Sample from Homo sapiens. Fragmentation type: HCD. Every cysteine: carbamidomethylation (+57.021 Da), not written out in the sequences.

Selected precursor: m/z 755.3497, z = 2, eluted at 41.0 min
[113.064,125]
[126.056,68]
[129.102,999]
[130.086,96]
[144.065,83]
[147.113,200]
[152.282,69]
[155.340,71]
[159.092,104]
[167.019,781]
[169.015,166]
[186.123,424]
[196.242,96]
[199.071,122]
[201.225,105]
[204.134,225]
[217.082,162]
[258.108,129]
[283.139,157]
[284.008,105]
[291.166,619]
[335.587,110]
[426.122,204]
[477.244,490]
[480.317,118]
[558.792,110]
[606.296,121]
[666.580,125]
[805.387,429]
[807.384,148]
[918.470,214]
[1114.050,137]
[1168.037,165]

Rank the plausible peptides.
KDTSCLAEQWSGK, probability 99%

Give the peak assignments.
mz,ion
147.113,y1
204.134,y2
291.166,y3
477.244,y4
805.387,y7
918.470,y8
129.102,y1-18
130.086,y1-17
186.123,y2-18
159.092,immonium W

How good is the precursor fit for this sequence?
The calculated value is m/z 755.3537, and the resulting error is -5.4 ppm.

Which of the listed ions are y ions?
y1, y2, y3, y4, y7 and y8.